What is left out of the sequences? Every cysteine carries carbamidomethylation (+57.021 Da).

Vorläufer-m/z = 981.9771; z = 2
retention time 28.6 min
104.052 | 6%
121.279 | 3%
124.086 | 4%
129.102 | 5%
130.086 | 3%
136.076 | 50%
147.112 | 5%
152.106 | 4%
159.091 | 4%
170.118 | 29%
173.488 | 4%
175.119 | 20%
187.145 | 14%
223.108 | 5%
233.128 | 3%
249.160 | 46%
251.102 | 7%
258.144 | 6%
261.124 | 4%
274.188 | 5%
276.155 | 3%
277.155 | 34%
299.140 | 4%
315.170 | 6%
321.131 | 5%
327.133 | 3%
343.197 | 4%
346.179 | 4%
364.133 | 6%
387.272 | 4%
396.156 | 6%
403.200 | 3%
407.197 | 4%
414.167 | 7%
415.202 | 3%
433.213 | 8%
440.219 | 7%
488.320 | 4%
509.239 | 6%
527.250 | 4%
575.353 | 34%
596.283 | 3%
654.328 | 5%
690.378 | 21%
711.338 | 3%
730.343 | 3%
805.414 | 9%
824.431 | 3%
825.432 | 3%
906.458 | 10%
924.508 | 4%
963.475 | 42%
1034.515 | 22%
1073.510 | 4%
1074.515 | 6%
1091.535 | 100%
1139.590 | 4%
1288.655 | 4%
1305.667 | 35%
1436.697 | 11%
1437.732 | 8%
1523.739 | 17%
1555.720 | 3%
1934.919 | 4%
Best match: LYYSMK[hydroxyisobutyryl]GAGTDDSTLVR (prob. 0.90)
Mods: hydroxyisobutyrylation on K6 | Monoisotopic mass: 1961.9404 Da | Explained intensity: 77% | Backbone bonds with an ion: 15 of 16 | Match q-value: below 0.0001 | Protein match: Annexin A7 (Anxa7, Q07076) | Protein positions: 400-416
Explained peaks: 104.052 imm. M | 136.076 imm. Y | 175.119 y1 | 223.108 internal YS-CO | 249.160 a2 | 251.102 internal YS | 274.188 y2 | 277.155 b2 | 299.140 internal YY-CO | 327.133 internal YY | 343.197 internal K[hydroxyisobutyryl]GA | 346.179 internal MK[hydroxyisobutyryl] | 387.272 y3 | 396.156 internal YYS-H2O | 403.200 internal MK[hydroxyisobutyryl]G | 414.167 internal YYS | 415.202 internal SMK[hydroxyisobutyryl]-H2O | 433.213 internal SMK[hydroxyisobutyryl] | 440.219 b3 | 488.320 y4 | 509.239 b4-H2O | 527.250 b4 | 575.353 y5 | 690.378 y6 | 805.414 y7 | 906.458 y8 | 963.475 y9 | 1034.515 y10 | 1074.515 y11-NH3 | 1091.535 y11 | 1305.667 y12 | 1436.697 y13 | 1523.739 y14

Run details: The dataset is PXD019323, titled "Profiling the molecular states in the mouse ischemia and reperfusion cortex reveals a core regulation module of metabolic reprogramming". The sample was prepared from Mus musculus. The study examines how lactate accumulating during the ischemia stage of ischemic stroke affects brain injury through protein lysine lactylation. Label-free proteome and lactylproteome profiling compared mouse ischemic cortex from sham mice, mice after 6 h ischemia, and mice after 1.5 h ischemia plus 24 h reperfusion, with three replicates per group. The protease used was trypsin. Tandem mass spectra were obtained on Q Exactive Plus by means of HCD fragmentation.